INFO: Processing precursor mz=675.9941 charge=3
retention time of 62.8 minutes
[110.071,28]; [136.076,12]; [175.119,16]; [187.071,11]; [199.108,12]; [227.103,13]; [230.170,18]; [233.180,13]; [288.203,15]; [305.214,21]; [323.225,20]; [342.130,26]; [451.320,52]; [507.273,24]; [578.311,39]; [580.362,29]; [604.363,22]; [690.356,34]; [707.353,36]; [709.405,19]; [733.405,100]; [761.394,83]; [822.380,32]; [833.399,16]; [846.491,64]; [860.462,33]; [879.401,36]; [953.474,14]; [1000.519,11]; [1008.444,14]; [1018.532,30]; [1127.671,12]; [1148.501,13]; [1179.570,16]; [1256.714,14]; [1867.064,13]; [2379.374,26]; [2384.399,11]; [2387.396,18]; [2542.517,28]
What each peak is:
- y1+, 175.119
- y2+, 288.203
- intact tag, 305.214
- b2+, 507.273
- b3+, 578.311
- y5+, 690.356
- b4+, 707.353
- y6+, 761.394
- b5+, 822.380
- y7+, 860.462
- b6+, 879.401
- y9-H2O+, 1000.519
- b7+, 1008.444
- y9+, 1018.532
- b9-H2O+, 1148.501
Suggested sequence: [TMTpro]-SDAEDGEGTVASWELR [very strong]
Modifications: a TMTpro tag on the N-terminus; Elemental formula: C79[13C]7H133N21[15N]2O33; Monoisotopic mass: 2024.9612 Da; Bond coverage: 11 of 15; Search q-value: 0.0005; Protein match: SWI/SNF related, matrix associated, actin dependent regulator of chromatin, subfamily d, member 1 (Smarcd1, D3ZBS9); Measured neutral mass: 2024.960 Da
Another precursor seems to contribute: [TMTpro]-EGLELPEDEEEK[TMTpro], 3+, precursor 675.69. Ions: y1+ 451.320, y2+ 580.362, b3+ 604.363, y3+ 709.405, b4+ 733.405, b5+ 846.491, y5+ 953.474, y7+ 1179.570

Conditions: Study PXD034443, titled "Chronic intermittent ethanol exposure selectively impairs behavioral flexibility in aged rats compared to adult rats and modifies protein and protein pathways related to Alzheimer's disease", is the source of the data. Sample species: Rattus norvegicus. Sample details: material: hippocampus; time: aged (70 weeks old at start); tmt mix: ethanol gavage and water gavage rats; fraction: 5. Digestion protease: trypsin. What were the spectra measured on? Q Exactive HF.